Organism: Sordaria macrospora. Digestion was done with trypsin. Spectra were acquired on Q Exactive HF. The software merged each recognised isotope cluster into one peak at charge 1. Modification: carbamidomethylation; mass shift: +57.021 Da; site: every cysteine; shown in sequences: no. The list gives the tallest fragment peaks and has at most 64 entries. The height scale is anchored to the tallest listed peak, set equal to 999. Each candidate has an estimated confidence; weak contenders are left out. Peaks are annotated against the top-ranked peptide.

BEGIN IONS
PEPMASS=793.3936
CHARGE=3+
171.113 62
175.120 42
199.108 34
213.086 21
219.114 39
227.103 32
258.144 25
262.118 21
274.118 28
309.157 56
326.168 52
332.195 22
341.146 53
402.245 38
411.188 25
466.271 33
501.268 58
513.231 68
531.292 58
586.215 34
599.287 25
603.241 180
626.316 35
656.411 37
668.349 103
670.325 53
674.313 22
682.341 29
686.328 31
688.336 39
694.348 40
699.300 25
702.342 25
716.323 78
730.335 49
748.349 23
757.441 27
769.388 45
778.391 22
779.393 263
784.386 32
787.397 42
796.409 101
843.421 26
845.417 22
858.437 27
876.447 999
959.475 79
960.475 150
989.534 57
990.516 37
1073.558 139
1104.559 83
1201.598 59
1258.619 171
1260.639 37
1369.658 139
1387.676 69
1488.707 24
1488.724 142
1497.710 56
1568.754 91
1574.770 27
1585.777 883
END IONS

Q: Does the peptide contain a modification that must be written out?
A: The answer is no.

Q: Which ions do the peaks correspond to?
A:
b_2+	171.113
b_3+	258.144
int. PEN	341.146
int. PPSE	411.188
y_4+	466.271
int. PENFD	603.241
y_11++	626.316
b_6+	674.313
y_6+	682.341
int. PENFDL	716.323
b_7-H2O+	769.388
y_7+	779.393
b_7+	787.397
y_8-H2O+	858.437
y_8+	876.447
y_9+	989.534
y_10+	1104.559

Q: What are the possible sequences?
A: {"AVSWTELPENFDLPPSEYGVK": 0.99}

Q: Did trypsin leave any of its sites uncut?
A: The peptide contains none.

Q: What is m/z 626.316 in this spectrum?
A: At m/z 626.316 the ion is y_11++, which denotes the last 11 residues (FDLPPSEYGVK), charge 2+.

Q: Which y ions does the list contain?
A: y4, y6, y7, y8, y9, y10 and y11.

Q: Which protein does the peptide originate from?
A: Glycosyl transferase CAP10 domain-containing protein (SMACR_03554, A0A8S9A2T6), residues 486 to 506.